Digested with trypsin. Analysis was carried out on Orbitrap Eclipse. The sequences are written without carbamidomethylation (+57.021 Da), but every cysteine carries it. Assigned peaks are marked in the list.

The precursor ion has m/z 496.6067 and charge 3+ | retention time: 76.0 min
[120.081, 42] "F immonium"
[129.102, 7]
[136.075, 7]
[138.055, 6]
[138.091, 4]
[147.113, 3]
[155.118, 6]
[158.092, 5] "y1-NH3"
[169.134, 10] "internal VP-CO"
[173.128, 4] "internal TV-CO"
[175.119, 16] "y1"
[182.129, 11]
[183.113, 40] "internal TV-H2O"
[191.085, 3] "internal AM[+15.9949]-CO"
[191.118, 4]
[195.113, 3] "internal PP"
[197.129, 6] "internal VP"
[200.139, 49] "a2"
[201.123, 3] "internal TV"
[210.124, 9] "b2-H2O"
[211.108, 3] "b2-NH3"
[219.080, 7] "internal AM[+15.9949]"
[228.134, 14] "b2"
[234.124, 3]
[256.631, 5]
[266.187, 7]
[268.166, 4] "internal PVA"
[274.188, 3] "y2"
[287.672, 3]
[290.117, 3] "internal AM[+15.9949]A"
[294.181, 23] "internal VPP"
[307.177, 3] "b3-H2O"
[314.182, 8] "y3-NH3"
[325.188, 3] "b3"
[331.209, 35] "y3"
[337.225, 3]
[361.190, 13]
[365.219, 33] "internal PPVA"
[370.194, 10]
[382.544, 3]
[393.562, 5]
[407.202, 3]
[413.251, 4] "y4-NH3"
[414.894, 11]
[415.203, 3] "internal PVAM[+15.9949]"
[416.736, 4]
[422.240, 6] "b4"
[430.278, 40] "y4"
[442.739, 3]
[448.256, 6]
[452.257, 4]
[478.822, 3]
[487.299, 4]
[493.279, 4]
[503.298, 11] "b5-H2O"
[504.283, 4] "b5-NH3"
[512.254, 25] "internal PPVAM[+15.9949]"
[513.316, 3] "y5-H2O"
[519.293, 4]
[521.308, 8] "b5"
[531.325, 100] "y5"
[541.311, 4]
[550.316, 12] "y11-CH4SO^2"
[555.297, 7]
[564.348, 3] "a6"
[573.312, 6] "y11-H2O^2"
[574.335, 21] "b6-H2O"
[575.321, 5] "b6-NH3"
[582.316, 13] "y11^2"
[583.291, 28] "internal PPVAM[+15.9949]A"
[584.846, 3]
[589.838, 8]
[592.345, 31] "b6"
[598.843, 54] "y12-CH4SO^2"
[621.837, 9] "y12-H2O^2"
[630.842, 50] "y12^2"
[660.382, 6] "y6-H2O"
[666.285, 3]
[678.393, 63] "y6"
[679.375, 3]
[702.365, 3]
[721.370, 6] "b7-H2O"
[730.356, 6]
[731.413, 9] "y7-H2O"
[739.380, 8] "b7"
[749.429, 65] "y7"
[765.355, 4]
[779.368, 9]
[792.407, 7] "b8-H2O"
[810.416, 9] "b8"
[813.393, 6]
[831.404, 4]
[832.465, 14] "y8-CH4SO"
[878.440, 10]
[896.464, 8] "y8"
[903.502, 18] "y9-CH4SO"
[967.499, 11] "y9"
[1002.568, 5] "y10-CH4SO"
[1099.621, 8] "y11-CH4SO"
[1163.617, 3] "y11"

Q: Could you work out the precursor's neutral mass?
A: That works out to 1486.798 Da: (m/z − 1.00728) × 3.

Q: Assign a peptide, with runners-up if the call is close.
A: QVPPVAM[+15.9949]AFTVGVR (confidence 99%)

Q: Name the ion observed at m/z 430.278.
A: At m/z 430.278: y4, corresponding to the last 4 residues (VGVR), charge 1+.

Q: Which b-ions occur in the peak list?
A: b2, b3, b4, b5, b6, b7 and b8.

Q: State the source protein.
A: Protein RETICULATA, chloroplastic (KIW84_034296, A0A9D4Y2F9, Pisum sativum), residues 413 to 426.